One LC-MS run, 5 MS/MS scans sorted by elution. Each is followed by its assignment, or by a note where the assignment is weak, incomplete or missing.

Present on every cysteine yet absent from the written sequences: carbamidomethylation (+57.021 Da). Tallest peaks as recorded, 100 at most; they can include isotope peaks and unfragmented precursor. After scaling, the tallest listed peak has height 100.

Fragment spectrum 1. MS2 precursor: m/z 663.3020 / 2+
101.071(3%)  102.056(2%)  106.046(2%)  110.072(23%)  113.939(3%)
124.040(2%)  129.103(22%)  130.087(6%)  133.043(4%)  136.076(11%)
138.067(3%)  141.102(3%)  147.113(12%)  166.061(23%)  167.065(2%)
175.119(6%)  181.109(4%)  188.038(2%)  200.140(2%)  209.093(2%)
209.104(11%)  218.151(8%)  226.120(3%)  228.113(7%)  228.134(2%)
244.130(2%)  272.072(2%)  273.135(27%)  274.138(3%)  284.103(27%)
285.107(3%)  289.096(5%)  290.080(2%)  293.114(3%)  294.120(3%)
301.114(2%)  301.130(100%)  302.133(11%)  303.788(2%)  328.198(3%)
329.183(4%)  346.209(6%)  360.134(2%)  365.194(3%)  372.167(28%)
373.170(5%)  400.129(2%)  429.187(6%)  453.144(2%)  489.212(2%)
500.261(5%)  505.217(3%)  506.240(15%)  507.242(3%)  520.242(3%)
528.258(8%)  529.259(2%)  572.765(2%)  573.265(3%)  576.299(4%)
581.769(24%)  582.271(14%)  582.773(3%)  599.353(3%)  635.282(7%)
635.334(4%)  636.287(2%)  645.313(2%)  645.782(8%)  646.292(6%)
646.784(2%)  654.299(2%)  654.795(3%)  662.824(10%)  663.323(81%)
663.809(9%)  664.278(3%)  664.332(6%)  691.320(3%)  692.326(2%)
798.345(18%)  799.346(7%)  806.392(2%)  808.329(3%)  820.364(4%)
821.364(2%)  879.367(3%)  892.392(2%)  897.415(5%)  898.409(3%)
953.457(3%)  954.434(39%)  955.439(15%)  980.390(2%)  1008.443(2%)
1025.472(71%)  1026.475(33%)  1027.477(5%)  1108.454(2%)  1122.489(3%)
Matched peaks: 147.113 is y(1)+ +K, 218.151 is y(2)+ +A, 346.209 is y(3)+ +Q, 506.240 is y(4)+ +C, 635.282 is y(5)+ +E, 798.345 is y(6)+ +Y, 897.415 is y(7)+ +V, 954.434 is y(8)+ +G, 1025.472 is y(9)+ +A, 581.769 is y(10)++ +H, 301.130 is b(2)+ +YH, 372.167 is b(3)+ +A, 429.187 is b(4)+ +G, 528.258 is b(5)+ +V, 691.320 is b(6)+ +Y, 820.364 is b(7)+ +E, 980.390 is b(8)+ +C, 1108.454 is b(9)+ +Q, 129.103 is y(1)-H2O+, 130.087 is y(1)-NH3+, 200.140 is y(2)-H2O+, 328.198 is y(3)-H2O+, 329.183 is y(3)-NH3+, 489.212 is y(4)-NH3+, 1008.443 is y(9)-NH3+, 572.765 is y(10)-H2O++, 273.135 is a(2)+, 500.261 is a(5)+, 663.323 is a(6)+, 654.299 is p-H2O++, 654.795 is p-NH3++, 181.109 is internal HA-CO, 209.104 is internal HA, 228.134 is internal AGV, 272.072 is internal EC-H2O, 289.096 is internal CQ, 290.080 is internal EC, 293.114 is internal YE, 360.134 is internal CQA, 365.194 is internal HAGV, 453.144 is internal YEC, 101.071 is immonium Q, 102.056 is immonium E, 110.072 is immonium H, 133.043 is immonium C(cam), 136.076 is immonium Y, 274.138 is a(2)+ M+1, 302.133 is b(2)+ M+1, 373.170 is b(3)+ M+1, 507.242 is y(4)+ M+1, 529.259 is b(5)+ M+1, 582.271 is y(10)++ M+1, 582.773 is y(10)++ M+2, 636.287 is y(5)+ M+1, 664.332 is a(6)+ M+1, 692.326 is b(6)+ M+1, 799.346 is y(6)+ M+1, 821.364 is b(7)+ M+1, 955.439 is y(8)+ M+1, 1026.475 is y(9)+ M+1, 1027.477 is y(9)+ M+2
Interpretation: YHAGVYECQAK [99%]
Modified residues: only the fixed ones; Calculated mass: 1324.5870 Da; Intensity explained: 80%; Cleavages seen: 10 of 10

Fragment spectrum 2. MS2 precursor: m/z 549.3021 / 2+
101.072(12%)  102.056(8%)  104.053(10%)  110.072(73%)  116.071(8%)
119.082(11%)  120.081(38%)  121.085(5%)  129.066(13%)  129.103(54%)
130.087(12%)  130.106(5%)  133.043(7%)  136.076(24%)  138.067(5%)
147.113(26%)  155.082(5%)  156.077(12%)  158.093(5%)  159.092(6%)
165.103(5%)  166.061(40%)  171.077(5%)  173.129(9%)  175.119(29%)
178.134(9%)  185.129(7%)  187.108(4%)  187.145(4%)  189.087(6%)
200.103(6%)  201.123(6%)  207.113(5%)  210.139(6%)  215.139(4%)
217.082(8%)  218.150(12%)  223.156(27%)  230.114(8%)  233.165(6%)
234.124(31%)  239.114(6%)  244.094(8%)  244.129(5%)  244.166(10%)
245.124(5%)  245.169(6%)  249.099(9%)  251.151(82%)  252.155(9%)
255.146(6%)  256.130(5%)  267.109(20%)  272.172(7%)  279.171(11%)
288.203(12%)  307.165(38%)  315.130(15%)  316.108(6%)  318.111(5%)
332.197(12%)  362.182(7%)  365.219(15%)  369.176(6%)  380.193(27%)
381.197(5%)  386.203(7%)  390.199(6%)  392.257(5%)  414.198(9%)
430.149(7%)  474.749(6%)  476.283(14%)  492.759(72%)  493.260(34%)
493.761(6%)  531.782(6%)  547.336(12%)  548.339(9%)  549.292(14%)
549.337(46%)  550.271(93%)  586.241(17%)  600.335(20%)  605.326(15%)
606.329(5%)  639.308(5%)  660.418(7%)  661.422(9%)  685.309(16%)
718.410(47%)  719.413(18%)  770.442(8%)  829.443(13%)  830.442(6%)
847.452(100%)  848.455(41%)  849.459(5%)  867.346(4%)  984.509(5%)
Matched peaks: 175.119 is y(1)+ +R, 476.283 is y(4)+ +TLS, 605.326 is y(5)+ +E, 718.410 is y(6)+ +L, 847.452 is y(7)+ +E, 984.509 is y(8)+ +H, 492.759 is y(8)++, 251.151 is b(2)+ +LH, 380.193 is b(3)+ +E, 158.093 is y(1)-NH3+, 245.124 is y(2)-NH3+, 829.443 is y(7)-H2O+, 223.156 is a(2)+, 102.056 is immonium E, 110.072 is immonium H, 252.155 is b(2)+ M+1, 381.197 is b(3)+ M+1, 493.260 is y(8)++ M+1, 493.761 is y(8)++ M+2, 606.329 is y(5)+ M+1, 719.413 is y(6)+ M+1, 830.442 is y(7)-H2O+ M+1, 848.455 is y(7)+ M+1, 849.459 is y(7)+ M+2
Interpretation: LHELETLSR [99%]
Modified residues: none; Calculated mass: 1096.5877 Da; Intensity explained: 41%; Cleavages seen: 6 of 8

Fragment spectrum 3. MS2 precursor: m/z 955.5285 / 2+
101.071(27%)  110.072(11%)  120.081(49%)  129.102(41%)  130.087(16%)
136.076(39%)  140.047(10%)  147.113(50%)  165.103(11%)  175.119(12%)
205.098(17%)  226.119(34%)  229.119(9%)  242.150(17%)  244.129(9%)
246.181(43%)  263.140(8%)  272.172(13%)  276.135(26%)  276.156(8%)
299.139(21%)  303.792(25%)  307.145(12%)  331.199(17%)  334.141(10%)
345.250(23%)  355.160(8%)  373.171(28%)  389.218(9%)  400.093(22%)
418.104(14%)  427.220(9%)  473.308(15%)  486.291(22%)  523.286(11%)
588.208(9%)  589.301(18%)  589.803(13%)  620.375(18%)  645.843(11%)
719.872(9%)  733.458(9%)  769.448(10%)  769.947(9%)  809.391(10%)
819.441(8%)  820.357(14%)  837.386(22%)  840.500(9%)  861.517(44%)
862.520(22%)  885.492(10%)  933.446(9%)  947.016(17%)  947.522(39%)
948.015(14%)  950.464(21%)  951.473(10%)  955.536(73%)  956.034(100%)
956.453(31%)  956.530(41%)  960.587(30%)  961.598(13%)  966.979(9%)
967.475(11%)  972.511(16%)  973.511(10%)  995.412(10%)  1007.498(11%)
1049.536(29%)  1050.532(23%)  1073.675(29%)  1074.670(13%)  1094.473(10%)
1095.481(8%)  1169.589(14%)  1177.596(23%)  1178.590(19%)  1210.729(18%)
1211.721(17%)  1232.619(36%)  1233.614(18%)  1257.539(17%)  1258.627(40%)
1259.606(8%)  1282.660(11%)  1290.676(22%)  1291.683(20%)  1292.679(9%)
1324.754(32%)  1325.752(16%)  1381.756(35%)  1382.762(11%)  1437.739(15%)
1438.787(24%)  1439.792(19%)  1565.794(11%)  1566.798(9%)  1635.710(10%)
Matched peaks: 147.113 is y(1)+ +K, 246.181 is y(2)+ +V, 345.250 is y(3)+ +V, 473.308 is y(4)+ +Q, 620.375 is y(5)+ +F, 733.458 is y(6)+ +L, 861.517 is y(8)+ +GA, 960.587 is y(9)+ +V, 1073.675 is y(10)+ +L, 1210.729 is y(11)+ +H, 769.448 is y(14)++ +VNN, 244.129 is b(3)+ +GSV, 373.171 is b(4)+ +E, 837.386 is b(8)+, 950.464 is b(9)+ +L, 1049.536 is b(10)+ +V, 1177.596 is b(12)+ +GA, 589.301 is b(12)++, 1290.676 is b(13)+ +L, 645.843 is b(13)++, 1437.739 is b(14)+ +F, 1565.794 is b(15)+ +Q, 129.102 is y(1)-H2O+, 130.087 is y(1)-NH3+, 226.119 is b(3)-H2O+, 355.160 is b(4)-H2O+, 820.357 is b(8)-NH3+, 933.446 is b(9)-NH3+, 809.391 is a(8)+, 947.016 is p-NH3++, 229.119 is internal VE, 242.150 is internal GAL, 276.135 is internal FQ, 389.218 is internal LFQ, 101.071 is immonium Q, 110.072 is immonium H, 120.081 is immonium F, 589.803 is b(12)++ M+1, 769.947 is y(14)++ M+1, 862.520 is y(8)+ M+1, 951.473 is b(9)+ M+1, 961.598 is y(9)+ M+1, 1050.532 is b(10)+ M+1, 1074.670 is y(10)+ M+1, 1178.590 is b(12)+ M+1, 1291.683 is b(13)+ M+1, 1292.679 is b(13)+ M+2, 1566.798 is b(15)+ M+1
Interpretation: GSVEVNNHLVGALFQVVK [50%]; GSVEVNNHLVGAIFQVVK [50%]
The sequence fits with Ile and with Leu.

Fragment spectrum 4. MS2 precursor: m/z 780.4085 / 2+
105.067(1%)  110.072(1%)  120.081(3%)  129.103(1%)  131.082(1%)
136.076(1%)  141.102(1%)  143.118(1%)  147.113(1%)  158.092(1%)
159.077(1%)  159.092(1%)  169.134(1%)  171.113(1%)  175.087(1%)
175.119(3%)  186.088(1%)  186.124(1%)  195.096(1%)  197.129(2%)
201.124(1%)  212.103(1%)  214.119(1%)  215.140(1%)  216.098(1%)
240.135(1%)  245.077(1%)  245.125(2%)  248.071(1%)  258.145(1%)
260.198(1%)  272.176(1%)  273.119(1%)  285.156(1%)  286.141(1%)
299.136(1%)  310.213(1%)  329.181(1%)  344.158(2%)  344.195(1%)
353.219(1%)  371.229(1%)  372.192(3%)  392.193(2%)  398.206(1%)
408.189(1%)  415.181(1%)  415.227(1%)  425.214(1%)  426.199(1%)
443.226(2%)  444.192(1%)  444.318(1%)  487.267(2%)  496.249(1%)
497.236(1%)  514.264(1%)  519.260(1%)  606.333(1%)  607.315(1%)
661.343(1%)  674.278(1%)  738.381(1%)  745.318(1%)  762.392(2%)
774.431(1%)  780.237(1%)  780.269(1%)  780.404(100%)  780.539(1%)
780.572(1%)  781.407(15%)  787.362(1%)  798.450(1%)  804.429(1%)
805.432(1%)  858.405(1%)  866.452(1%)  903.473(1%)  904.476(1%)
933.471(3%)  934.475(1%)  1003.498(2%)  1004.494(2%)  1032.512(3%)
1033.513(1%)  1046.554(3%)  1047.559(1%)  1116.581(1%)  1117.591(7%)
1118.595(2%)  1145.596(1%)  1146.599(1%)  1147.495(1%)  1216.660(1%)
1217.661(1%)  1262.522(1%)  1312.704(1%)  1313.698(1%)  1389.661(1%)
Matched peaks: 147.113 is y(1)+ +K, 260.198 is y(2)+ +L, 444.318 is y(4)+ +AL, 804.429 is y(7)+ +CAE, 933.471 is y(8)+ +E, 1046.554 is y(9)+ +I, 1117.591 is y(10)+ +A, 1216.660 is y(11)+ +V, 159.077 is b(2)+ +AS, 344.158 is b(4)+ +AN, 443.226 is b(5)+ +V, 514.264 is b(6)+ +A, 129.103 is y(1)-H2O+, 1312.704 is y(12)-H2O+, 212.103 is b(3)-H2O+, 425.214 is b(5)-H2O+, 426.199 is b(5)-NH3+, 496.249 is b(6)-H2O+, 497.236 is b(6)-NH3+, 738.381 is b(8)-H2O+, 131.082 is a(2)+, 415.227 is a(5)+, 273.119 is internal SAN, 285.156 is internal ANV, 805.432 is y(7)+ M+1, 934.475 is y(8)+ M+1, 1047.559 is y(9)+ M+1, 1118.595 is y(10)+ M+1, 1217.661 is y(11)+ M+1, 1313.698 is y(12)-H2O+ M+1
Interpretation: ASANVAIECAEALLK [99%]
Modified residues: only the fixed ones; Calculated mass: 1558.8025 Da; Intensity explained: 17%; Cleavages seen: 9 of 14

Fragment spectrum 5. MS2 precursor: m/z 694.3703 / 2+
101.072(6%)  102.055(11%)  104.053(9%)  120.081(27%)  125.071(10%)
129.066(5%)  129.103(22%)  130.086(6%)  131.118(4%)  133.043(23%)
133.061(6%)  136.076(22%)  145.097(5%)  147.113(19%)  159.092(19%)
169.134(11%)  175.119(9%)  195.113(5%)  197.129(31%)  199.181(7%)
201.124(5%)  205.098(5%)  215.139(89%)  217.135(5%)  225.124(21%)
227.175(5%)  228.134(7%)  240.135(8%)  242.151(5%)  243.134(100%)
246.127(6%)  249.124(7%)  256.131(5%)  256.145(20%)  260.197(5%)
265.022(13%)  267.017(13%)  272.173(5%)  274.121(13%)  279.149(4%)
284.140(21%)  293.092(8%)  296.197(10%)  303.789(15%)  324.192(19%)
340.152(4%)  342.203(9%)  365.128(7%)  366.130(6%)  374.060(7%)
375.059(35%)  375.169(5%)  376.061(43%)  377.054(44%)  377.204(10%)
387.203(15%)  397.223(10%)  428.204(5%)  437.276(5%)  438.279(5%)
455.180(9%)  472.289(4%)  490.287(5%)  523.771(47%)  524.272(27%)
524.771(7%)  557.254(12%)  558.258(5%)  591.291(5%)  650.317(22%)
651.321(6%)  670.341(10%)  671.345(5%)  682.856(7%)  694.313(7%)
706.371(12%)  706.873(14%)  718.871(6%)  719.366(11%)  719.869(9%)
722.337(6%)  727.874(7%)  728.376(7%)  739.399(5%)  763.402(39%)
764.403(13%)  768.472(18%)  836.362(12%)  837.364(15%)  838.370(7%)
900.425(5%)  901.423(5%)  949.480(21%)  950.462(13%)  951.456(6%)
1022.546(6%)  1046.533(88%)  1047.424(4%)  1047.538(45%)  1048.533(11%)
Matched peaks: 147.113 is y(1)+ +K, 377.204 is y(3)+ +TE, 490.287 is y(4)+ +I, 650.317 is y(5)+ +C, 763.402 is y(6)+ +L, 949.480 is y(7)+ +W, 1046.533 is y(8)+ +P, 523.771 is y(8)++, 243.134 is b(2)+ +EL, 342.203 is b(3)+ +V, 129.103 is y(1)-H2O+, 130.086 is y(1)-NH3+, 225.124 is b(2)-H2O+, 324.192 is b(3)-H2O+, 102.055 is a(1)+, 215.139 is a(2)+, 375.169 is internal CIT, 387.203 is internal LCI, 397.223 is internal PWL, 557.254 is internal PWLC, 670.341 is internal PWLCI, 133.043 is immonium C(cam), 159.092 is immonium W, 524.272 is y(8)++ M+1, 524.771 is y(8)++ M+2, 558.258 is internal PWLC M+1, 651.321 is y(5)+ M+1, 671.345 is internal PWLCI M+1, 764.403 is y(6)+ M+1, 1047.538 is y(8)+ M+1, 1048.533 is y(8)+ M+2
Interpretation: ELVPWLCITEK [99%]
Modified residues: only the fixed ones; Calculated mass: 1386.7217 Da; Intensity explained: 51%; Cleavages seen: 8 of 10

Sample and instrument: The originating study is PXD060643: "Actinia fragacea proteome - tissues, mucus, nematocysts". The sample was prepared from Actinia fragacea. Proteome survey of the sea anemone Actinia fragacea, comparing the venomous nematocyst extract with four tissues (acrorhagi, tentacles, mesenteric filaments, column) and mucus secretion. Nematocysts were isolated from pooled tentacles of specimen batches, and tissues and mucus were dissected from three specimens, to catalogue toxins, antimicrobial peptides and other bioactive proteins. Sample conditions: extract: SDT buffer protein extract, trypsin digest. Proteins were cut into peptides with trypsin. Which instrument and fragmentation? Q Exactive HF and HCD.